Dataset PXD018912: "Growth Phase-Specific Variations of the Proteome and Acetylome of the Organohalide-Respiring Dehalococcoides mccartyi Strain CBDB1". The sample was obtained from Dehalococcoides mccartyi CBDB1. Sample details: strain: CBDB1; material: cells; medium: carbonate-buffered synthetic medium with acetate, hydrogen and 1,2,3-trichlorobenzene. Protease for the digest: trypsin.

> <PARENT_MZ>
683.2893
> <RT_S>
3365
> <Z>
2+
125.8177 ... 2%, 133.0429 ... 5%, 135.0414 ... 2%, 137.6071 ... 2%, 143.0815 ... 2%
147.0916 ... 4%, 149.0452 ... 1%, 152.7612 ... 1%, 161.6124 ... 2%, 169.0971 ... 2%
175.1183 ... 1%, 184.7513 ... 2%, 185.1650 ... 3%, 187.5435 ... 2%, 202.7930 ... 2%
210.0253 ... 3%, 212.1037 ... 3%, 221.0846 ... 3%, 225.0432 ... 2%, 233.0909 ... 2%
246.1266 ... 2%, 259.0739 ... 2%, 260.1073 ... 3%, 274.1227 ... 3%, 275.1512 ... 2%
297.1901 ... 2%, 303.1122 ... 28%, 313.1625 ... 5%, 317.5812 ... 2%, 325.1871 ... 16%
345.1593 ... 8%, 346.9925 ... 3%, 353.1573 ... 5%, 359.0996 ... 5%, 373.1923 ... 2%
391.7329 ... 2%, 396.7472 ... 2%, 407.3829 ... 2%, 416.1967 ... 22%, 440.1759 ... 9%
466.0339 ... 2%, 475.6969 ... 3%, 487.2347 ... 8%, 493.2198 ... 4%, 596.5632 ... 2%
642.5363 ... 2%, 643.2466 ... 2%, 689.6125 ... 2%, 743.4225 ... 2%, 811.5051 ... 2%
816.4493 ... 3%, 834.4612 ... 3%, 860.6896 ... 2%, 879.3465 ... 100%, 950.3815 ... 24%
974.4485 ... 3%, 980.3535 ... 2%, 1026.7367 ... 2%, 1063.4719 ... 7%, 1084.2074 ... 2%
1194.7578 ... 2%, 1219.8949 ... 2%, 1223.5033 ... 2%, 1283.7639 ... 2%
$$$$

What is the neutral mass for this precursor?
1364.564 Da, obtained as 2 × (m/z − 1.00728).

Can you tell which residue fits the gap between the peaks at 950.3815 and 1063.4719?
A difference of 113.0904 is observed; it matches leucine or isoleucine (L/I), residue mass 113.0841.

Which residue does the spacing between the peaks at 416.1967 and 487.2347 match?
The observed gap, 71.0380, agrees with the residue mass of alanine (A), 71.0371.

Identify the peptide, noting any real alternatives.
[Carbamyl]-VC[Carbamidomethyl]LAPC[Carbamidomethyl]ESAC[Carbamidomethyl]R [90%]

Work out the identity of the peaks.
y1+ +R at 175.1183, y4+ +SAC[Carbamidomethyl] at 493.2198, y7+ +PC[Carbamidomethyl]E at 879.3465, y7++ at 440.1759, y8+ +A at 950.3815, y8++ at 475.6969, y9+ +L at 1063.4719, y10+ +C[Carbamidomethyl] at 1223.5033, b1+ +[Carbamyl]-V at 143.0815, b2+ +C[Carbamidomethyl] at 303.1122, b3+ +L at 416.1967, b4+ +A at 487.2347, AP internal at 169.0971, C[Carbamidomethyl]L-CO internal at 246.1266, C[Carbamidomethyl]L internal at 274.1227, C[Carbamidomethyl]LA internal at 345.1593, immonium C(cam) at 133.0429

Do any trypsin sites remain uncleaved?
No, none.

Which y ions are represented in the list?
y1, y4, y7, y8, y9 and y10.